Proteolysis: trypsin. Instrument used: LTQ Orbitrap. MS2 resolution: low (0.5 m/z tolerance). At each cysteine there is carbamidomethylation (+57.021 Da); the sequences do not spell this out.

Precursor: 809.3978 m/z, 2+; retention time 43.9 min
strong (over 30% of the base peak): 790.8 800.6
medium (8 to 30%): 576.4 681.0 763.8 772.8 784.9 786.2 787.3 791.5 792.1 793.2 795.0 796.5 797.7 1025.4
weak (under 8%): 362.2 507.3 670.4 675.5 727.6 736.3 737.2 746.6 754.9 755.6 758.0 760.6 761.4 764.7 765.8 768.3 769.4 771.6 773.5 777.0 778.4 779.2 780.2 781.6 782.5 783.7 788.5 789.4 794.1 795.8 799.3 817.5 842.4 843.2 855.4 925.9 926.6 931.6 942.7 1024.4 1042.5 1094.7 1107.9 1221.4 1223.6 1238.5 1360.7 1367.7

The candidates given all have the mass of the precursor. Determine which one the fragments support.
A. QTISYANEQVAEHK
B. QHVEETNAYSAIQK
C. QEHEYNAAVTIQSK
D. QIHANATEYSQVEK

Candidate C. Matching the b and y ions to the spectrum gives 3 for A, 2 for B, 12 for C and 1 for D.

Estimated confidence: 0.99
Marked peaks: 362.2 y3, 576.4 y5, 675.5 y6, 746.6 y7, 931.6 y9, 1094.7 y10, 1223.6 y11, 1360.7 y12, 681.0 y12^2+, 1042.5 b9, 799.3 y8-18, 507.3 b4-17, 670.4 b5-17, 855.4 b7-17, 1024.4 b9-18, 1025.4 b9-17, 1238.5 b11-18, 800.6 parent-18^2+